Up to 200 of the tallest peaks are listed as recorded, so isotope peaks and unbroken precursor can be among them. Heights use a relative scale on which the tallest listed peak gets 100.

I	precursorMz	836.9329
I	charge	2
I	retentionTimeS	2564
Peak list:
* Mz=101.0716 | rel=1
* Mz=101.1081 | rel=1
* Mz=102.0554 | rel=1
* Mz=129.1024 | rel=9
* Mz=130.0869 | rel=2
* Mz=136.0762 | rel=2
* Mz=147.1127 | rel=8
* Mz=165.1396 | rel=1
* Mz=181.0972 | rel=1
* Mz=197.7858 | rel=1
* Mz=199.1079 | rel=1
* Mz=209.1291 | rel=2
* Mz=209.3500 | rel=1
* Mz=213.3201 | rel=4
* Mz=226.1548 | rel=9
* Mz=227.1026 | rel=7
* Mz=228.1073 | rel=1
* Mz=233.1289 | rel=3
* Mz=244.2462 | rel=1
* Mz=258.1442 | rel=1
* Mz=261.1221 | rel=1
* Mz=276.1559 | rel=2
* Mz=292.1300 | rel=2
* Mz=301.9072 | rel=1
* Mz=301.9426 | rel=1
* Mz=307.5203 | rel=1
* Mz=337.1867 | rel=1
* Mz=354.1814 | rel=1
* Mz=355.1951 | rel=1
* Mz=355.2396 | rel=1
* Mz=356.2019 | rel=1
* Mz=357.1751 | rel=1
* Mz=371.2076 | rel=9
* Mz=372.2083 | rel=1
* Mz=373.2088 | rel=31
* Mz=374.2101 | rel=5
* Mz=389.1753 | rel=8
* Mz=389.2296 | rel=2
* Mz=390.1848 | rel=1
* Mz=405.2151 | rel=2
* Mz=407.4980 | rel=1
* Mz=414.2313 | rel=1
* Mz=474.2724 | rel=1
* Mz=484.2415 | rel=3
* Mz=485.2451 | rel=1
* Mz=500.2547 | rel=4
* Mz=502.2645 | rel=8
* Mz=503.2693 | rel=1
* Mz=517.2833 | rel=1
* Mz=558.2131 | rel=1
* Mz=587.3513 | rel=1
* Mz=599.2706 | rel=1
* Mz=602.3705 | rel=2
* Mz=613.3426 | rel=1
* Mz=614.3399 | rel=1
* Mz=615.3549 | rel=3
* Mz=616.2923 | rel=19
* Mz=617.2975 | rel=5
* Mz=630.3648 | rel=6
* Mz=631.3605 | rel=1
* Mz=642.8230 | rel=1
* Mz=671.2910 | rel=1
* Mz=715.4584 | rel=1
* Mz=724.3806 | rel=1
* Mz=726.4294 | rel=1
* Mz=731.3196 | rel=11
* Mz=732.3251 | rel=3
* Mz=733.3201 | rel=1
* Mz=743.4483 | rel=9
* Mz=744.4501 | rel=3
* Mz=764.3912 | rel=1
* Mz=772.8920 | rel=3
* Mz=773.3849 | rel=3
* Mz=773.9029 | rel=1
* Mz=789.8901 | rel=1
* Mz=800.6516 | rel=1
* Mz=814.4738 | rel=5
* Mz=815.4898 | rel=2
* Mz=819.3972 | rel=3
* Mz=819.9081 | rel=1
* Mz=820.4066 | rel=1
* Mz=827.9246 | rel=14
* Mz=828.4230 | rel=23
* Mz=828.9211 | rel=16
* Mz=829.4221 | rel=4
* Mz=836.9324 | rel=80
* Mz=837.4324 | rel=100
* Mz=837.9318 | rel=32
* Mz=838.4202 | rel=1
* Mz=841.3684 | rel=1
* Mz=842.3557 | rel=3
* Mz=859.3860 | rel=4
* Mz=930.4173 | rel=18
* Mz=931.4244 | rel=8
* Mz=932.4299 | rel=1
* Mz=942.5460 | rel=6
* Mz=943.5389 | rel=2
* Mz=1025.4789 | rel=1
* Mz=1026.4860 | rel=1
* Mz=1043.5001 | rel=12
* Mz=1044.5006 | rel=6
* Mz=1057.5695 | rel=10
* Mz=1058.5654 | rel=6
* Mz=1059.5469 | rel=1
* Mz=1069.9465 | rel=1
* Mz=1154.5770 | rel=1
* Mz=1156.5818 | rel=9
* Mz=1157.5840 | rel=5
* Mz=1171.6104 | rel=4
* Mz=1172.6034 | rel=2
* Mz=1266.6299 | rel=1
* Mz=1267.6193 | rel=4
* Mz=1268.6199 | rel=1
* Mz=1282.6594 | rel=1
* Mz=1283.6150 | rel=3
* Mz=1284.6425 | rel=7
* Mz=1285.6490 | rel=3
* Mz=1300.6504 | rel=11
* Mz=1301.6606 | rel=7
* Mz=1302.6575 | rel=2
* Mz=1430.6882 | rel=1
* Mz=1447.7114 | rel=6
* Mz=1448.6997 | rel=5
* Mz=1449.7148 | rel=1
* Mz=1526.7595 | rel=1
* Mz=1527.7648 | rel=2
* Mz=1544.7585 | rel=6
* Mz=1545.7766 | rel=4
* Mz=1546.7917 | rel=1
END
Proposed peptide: KPYQLIAQDNEPEK (confident)
Mods: none
Chemical formula: C74H117N19O25
Calculated mass: 1671.8468 Da
Precursor mass error: +2.7 ppm
Source protein: Excitatory amino acid transporter 1 (Slc1a3, P56564)
Location: 521-534
Assignments: 101.0716 imm Q, 101.1081 a(1), 102.0554 imm E, 129.1024 y(1)-H2O, 130.0869 y(1)-NH3, 136.0762 imm Y, 147.1127 y(1), 199.1079 EP-CO internal, 209.1291 b(2)-NH3, 226.1548 b(2), 227.1026 EP internal, 228.1073 EP internal M+1, 233.1289 PY-CO internal, 258.1442 y(2)-H2O, 261.1221 PY internal, 276.1559 y(2), 292.1300 YQ internal, 355.1951 y(3)-H2O, 371.2076 b(3)-H2O, 372.2083 b(3)-H2O M+1, 373.2088 y(3), 374.2101 y(3) M+1, 405.2151 YQL internal, 484.2415 y(4)-H2O, 485.2451 y(4)-H2O M+1, 500.2547 b(4)-NH3, 502.2645 PYQL internal, 503.2693 PYQL internal M+1, 517.2833 b(4), 599.2706 y(5)-NH3, 602.3705 a(5), 613.3426 b(5)-NH3, 615.3549 PYQLI internal, 616.2923 y(5), 617.2975 y(5) M+1, 630.3648 b(5), 642.8230 y(11) 2+, 726.4294 b(6)-NH3, 731.3196 y(6), 732.3251 y(6) M+1, 743.4483 b(6), 744.4501 b(6) M+1, 772.8920 y(13) 2+, 814.4738 b(7), 827.9246 precursor-H2O 2+, 828.4230 precursor-NH3 2+, 828.9211 precursor-NH3 2+ M+1, 829.4221 precursor-NH3 2+ M+2, 836.9324 precursor 2+, 837.4324 precursor 2+ M+1, 837.9318 precursor 2+ M+2, 841.3684 y(7)-H2O, 842.3557 y(7)-NH3, 859.3860 y(7), 930.4173 y(8), 931.4244 y(8) M+1, 932.4299 y(8) M+2, 942.5460 b(8), 1025.4789 y(9)-H2O, 1026.4860 y(9)-NH3, 1043.5001 y(9), 1044.5006 y(9) M+1, 1057.5695 b(9), 1058.5654 b(9) M+1, 1154.5770 b(10)-NH3, 1156.5818 y(10), 1157.5840 y(10) M+1, 1171.6104 b(10), 1172.6034 b(10) M+1, 1266.6299 y(11)-H2O, 1267.6193 y(11)-NH3, 1268.6199 y(11)-NH3 M+1, 1282.6594 b(11)-H2O, 1283.6150 b(11)-NH3, 1284.6425 y(11), 1285.6490 y(11) M+1, 1300.6504 b(11), 1301.6606 b(11) M+1, 1302.6575 b(11) M+2, 1430.6882 y(12)-NH3, 1447.7114 y(12), 1526.7595 b(13), 1544.7585 y(13)

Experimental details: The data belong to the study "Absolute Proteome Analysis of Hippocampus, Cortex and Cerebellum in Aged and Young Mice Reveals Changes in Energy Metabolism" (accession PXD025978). Biological source: Mus musculus. Experimental condition: strain: C57BL/10J; extract: SDS lysate, MED FASP LysC and trypsin digest. The digest was prepared with trypsin. For these measurements the instrument was Q Exactive HF and fragmentation was done by HCD.